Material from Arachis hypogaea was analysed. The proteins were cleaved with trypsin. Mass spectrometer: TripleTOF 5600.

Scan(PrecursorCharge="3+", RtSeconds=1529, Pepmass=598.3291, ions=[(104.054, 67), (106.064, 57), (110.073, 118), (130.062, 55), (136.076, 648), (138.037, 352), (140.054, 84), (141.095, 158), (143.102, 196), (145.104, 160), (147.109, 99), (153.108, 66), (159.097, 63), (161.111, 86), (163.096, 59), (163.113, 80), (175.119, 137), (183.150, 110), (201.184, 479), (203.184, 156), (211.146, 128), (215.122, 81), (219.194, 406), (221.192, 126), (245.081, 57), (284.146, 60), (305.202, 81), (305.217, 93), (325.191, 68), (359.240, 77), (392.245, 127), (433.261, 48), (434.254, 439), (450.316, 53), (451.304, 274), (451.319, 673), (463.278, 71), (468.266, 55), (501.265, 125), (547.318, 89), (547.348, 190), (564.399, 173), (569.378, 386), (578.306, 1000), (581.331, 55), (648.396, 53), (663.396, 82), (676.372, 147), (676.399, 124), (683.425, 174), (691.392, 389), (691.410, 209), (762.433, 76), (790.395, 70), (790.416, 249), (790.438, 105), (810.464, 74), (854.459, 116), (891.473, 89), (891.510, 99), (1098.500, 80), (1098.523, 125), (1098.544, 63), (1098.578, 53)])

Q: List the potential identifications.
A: [+304.2054]-SADLYEDMIK[+304.2054]
Assignment confidence: very high
Other possibilities: none found

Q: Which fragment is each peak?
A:
104.05	imm. M
136.08	imm. Y
392.25	b_1+
451.32	y_1+
463.28	b_2+
564.40	y_2+
578.31	b_3+
663.40	a_4+
691.39	b_4+
810.46	y_4+
854.46	b_5+
1098.52	b_7+

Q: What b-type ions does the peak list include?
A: b1, b2, b3, b4, b5 and b7.

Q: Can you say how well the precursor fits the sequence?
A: The m/z should be 598.3252 in theory, so the error is +6.5 ppm.

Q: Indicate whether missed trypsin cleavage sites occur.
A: No.